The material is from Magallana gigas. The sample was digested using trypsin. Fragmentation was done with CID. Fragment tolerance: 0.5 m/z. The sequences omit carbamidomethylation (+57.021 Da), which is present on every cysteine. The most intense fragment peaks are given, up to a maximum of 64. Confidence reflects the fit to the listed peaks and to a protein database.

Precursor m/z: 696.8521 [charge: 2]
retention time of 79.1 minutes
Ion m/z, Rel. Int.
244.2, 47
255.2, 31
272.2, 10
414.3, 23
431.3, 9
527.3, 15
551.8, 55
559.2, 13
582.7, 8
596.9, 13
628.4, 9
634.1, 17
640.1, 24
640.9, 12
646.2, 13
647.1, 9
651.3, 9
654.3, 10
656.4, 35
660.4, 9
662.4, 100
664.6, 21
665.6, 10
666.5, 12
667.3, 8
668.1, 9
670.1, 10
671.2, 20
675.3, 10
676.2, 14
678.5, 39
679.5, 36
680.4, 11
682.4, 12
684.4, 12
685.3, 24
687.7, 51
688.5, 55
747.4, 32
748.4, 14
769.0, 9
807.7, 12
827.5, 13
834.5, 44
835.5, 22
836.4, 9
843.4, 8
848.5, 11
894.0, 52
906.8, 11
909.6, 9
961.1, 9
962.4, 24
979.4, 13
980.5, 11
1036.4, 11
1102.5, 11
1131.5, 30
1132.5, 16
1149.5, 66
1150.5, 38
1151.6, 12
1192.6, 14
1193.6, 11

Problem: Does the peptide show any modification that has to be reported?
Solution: No, none.

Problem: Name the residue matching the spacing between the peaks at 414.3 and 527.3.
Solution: Peak-to-peak difference 113.0; matches leucine or isoleucine (L/I), residue mass 113.1.

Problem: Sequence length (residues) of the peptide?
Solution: Its length is 13 residues.

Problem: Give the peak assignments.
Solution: y_2 +PK (244.2), y_4 +GI (414.3), y_5 +L (527.3), y_7 +GY (747.4), y_8 +S (834.5), y_11 +DDQ (1192.6), y_11^2+ (596.9), b_4 (431.3), b_5 +Q (559.2), b_6 +S (646.2), b_9 +GYL (979.4), b_10 +G (1036.4), b_11 +I (1149.5), b_7-H2O (685.3), b_11-H2O (1131.5), a_7 (675.3), y_9 or b_9-NH3 (962.4), parent-H2O^2+ (687.7), y_7 isotope (748.4), y_8 isotope (835.5), b_9 isotope (980.5), b_11 isotope (1150.5), y_11 isotope (1193.6)

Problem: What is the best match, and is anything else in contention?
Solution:
- LSDDQSGYLGIPK (0.99)